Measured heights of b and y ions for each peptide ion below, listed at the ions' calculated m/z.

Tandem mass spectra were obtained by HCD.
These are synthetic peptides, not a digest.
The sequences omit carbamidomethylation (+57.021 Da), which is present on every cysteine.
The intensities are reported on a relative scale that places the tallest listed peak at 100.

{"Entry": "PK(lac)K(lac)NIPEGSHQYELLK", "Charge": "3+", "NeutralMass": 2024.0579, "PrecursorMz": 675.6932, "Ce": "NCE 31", "peakList": [[147.113,88,"y1"],[187.144,20,"y3(2+)"],[260.197,35,"y2"],[298.176,50,"b2"],[306.671,9,"b4(2+)"],[373.281,16,"y3"],[411.740,2,"b6(2+)"],[465.756,3,"y7(2+)"],[498.292,20,"b3"],[502.324,8,"y4"],[504.772,1,"b8(2+)"],[509.272,11,"y8(2+)"],[537.783,21,"y9(2+)"],[548.288,1,"b9(2+)"],[612.335,80,"b4"],[616.817,1,"b10(2+)"],[650.830,79,"y11(2+)"],[665.387,9,"y5"],[680.846,21,"b11(2+)"],[707.372,7,"y12(2+)"],[725.419,84,"b5"],[762.378,33,"b12(2+)"],[793.445,19,"y6"],[822.472,6,"b6"],[826.899,100,"b13(2+)"],[864.452,37,"y14(2+)"],[883.441,26,"b14(2+)"],[930.504,14,"y7"],[939.983,13,"b15(2+)"],[951.515,8,"b7"],[964.510,10,"y15(2+)"],[1008.536,9,"b8"],[1017.536,7,"y8"],[1074.558,12,"y9"],[1095.568,10,"b9"],[1203.600,11,"y10"],[1232.627,12,"b10"],[1300.653,54,"y11"],[1413.737,4,"y12"]]}

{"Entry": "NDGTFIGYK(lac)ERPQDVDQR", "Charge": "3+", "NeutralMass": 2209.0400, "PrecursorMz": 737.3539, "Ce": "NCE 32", "peakList": [[175.119,18,"y1"],[230.077,38,"b2"],[287.099,8,"b3"],[303.178,82,"y2"],[388.146,15,"b4"],[418.204,1,"y3"],[429.209,2,"y7(2+)"],[507.260,5,"y8(2+)"],[517.273,13,"y4"],[535.215,4,"b5"],[571.781,7,"y9(2+)"],[632.300,1,"y5"],[648.299,1,"b6"],[671.839,11,"y10(2+)"],[677.325,1,"b11(2+)"],[705.320,1,"b7"],[753.371,12,"y11(2+)"],[760.358,1,"y6"],[781.882,100,"y12(2+)"],[838.424,52,"y13(2+)"],[857.411,5,"y7"],[911.958,47,"y14(2+)"],[962.482,11,"y15(2+)"],[990.992,25,"y16(2+)"],[1013.512,1,"y8"],[1048.506,7,"y17(2+)"],[1142.555,1,"y9"],[1693.782,1,"b14"]]}

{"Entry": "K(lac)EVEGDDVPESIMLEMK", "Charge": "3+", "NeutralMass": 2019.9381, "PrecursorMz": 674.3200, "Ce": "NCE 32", "peakList": [[147.113,42,"y1"],[278.153,44,"y2"],[330.166,51,"b2"],[382.706,4,"y6(2+)"],[407.196,19,"y3"],[429.234,60,"b3"],[472.714,1,"b8(2+)"],[520.280,10,"y4"],[539.270,100,"y9(2+)"],[558.277,47,"b4"],[615.298,6,"b5"],[651.320,55,"y5"],[730.325,24,"b6"],[732.341,4,"y13(2+)"],[764.404,22,"y6"],[845.352,54,"b7"],[851.437,91,"y7"],[944.421,20,"b8"],[980.479,42,"y8"],[1077.532,70,"y9"],[1501.673,3,"b13"]]}

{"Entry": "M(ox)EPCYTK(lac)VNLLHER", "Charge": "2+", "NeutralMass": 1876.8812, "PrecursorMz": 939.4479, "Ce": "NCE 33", "peakList": [[175.119,46,"y1"],[277.085,15,"b2"],[304.162,16,"y2"],[441.220,58,"y3"],[554.305,31,"y4"],[667.389,20,"y5"],[781.432,74,"y6"],[880.500,66,"y7"],[1080.616,54,"y8"],[1181.664,100,"y9"],[1344.727,78,"y10"]]}